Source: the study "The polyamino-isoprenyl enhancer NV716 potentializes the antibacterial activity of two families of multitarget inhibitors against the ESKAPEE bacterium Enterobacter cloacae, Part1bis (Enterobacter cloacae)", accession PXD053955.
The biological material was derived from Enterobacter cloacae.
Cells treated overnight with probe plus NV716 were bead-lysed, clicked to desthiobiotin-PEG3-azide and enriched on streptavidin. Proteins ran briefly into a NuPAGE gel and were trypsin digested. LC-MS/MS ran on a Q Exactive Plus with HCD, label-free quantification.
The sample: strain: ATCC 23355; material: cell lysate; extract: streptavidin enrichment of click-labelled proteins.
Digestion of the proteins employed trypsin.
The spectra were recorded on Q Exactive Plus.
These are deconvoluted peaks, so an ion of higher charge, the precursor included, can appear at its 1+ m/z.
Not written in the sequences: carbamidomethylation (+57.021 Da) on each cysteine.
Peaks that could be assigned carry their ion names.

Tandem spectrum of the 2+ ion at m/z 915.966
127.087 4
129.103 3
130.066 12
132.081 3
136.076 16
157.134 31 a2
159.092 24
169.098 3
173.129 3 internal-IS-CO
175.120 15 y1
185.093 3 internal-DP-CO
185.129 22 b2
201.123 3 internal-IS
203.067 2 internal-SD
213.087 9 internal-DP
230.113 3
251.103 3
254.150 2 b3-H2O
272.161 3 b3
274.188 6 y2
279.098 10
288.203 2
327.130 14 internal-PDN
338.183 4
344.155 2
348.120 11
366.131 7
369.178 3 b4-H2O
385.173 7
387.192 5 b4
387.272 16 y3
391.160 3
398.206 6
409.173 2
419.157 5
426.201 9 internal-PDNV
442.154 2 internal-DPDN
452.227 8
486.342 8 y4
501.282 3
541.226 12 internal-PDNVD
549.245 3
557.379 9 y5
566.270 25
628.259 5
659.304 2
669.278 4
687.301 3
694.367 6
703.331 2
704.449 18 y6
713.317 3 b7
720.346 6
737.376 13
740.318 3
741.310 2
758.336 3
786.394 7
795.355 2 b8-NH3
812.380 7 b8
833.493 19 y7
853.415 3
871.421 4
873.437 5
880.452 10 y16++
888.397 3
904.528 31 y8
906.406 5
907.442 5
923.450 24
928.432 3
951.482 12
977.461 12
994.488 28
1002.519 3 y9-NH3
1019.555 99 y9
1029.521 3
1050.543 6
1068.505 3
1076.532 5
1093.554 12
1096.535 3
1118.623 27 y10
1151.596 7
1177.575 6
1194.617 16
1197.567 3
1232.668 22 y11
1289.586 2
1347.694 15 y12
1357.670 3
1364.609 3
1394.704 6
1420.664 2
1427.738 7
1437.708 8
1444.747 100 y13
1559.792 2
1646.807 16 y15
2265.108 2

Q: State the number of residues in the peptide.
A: 17 residues long.

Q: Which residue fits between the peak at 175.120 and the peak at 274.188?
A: That is a gap of 99.068, so it matches valine (V) (residue mass 99.068).

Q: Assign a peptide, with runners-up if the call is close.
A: AISDPDNVDAEFAVLVR
Match confidence: 99%
Next best: n/a

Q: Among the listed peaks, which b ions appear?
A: b2, b3, b4, b7 and b8.

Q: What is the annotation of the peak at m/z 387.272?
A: That peak, m/z 387.272, is y3: the last 3 residues (LVR), charge 1+.